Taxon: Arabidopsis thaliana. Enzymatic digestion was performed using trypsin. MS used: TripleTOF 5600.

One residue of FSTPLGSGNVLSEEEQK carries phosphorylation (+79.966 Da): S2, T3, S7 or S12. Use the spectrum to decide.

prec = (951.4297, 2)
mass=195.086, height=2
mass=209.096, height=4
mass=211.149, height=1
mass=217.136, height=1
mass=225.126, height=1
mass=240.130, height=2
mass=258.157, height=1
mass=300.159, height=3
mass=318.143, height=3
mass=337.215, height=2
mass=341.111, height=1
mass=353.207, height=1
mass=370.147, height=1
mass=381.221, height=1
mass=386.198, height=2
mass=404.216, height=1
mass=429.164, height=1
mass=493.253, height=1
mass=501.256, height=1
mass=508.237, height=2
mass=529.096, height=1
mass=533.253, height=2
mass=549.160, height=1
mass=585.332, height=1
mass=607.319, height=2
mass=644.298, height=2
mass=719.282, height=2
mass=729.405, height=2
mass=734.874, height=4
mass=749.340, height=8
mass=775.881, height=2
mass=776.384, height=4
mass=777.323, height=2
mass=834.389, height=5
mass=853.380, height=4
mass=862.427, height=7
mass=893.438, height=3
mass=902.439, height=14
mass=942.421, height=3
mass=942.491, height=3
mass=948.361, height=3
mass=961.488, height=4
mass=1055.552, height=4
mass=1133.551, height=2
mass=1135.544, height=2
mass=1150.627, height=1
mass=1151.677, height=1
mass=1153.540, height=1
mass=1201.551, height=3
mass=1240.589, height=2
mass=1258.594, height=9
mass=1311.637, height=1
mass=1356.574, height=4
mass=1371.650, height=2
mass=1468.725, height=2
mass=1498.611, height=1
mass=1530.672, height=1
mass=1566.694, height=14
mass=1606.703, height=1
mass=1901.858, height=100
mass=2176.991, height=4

The modification lies on S7, hence FSTPLGS(+79.97)GNVLSEEEQK. For y12 at 1356.574 and y14 at 1566.694, S7 gives a match and placement on T3 gives none. The site that agrees with y15(2+) at 834.389, y12 at 1356.574 and y14 at 1566.694 is S7 and not S2. Supporting ion data: y6 at 749.340, y7 at 862.427 and y8 at 961.488. Fit: S7, not S12.

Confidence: 99%
Identified fragments: 318.143 [b3-H2O]; 386.198 [y3-H2O]; 404.216 [y3]; 533.253 [y4]; 644.298 [y5-H2O]; 734.874 [y14-H3PO4(2+)]; 749.340 [y6]; 834.389 [y15(2+)]; 862.427 [y7]; 902.439 [precursor-H3PO4(2+)]; 942.421 [precursor-H2O(2+)]; 942.491 [b10-H3PO4]; 961.488 [y8]; 1055.552 [b11-H3PO4]; 1135.544 [b11-H2O]; 1153.540 [b11]; 1201.551 [y11-H3PO4]; 1240.589 [b12]; 1258.594 [y12-H3PO4]; 1356.574 [y12]; 1371.650 [y13-H3PO4]; 1468.725 [y14-H3PO4]; 1566.694 [y14]; 1901.858 [precursor]